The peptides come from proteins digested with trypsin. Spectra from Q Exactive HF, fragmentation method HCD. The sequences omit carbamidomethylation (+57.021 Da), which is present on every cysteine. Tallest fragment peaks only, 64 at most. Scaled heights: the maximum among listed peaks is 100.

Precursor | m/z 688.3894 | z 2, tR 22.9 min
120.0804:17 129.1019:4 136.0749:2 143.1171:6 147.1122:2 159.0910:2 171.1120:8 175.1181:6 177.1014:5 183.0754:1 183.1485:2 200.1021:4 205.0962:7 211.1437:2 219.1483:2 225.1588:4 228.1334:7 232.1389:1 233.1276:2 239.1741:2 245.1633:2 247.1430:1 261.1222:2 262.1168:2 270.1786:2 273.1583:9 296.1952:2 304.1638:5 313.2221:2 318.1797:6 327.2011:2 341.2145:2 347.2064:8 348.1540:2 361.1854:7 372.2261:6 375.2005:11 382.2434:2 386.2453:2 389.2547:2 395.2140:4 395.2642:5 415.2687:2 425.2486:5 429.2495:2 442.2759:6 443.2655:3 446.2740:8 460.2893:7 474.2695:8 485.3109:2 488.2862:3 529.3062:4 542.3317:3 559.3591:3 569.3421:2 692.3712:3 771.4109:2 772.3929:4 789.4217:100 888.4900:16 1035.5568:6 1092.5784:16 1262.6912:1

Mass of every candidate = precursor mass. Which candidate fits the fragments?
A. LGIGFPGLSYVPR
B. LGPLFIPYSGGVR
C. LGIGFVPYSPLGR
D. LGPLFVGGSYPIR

LGIGFVPYSPLGR, labeled C. b and y ions matched: 8 for A, 3 for B, 14 for C and 5 for D.

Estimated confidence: confident, 99%
Fragment matches: y(7) (789.4217); imm. F (120.0804); y(10) (1092.5784); y(8) (888.4900); internal-GIGF (375.2005); b(2) (171.1120); a(5) (460.2893); internal-GIG (228.1334); internal-GF (205.0962); y(9) (1035.5568); y(4) (442.2759); y(1) (175.1181); internal-IGF (318.1797); a(2) (143.1171); internal-GF-CO (177.1014); internal-GFV (304.1638); y(4)-NH3 (425.2486); y(7)^2 (395.2140); y(5) (529.3062); y(7)-NH3 (772.3929); y(6) (692.3712); b(5) (488.2862); imm. Y (136.0749); internal-PY-CO (233.1276); b(4) (341.2145); internal-PYS (348.1540); internal-FV-CO (219.1483); b(6)-H2O (569.3421); internal-PL (211.1437); a(4) (313.2221); internal-PY (261.1222); internal-PL-CO (183.1485); y(7)-H2O (771.4109); y(2) (232.1389); internal-FV (247.1430); y(12) (1262.6912)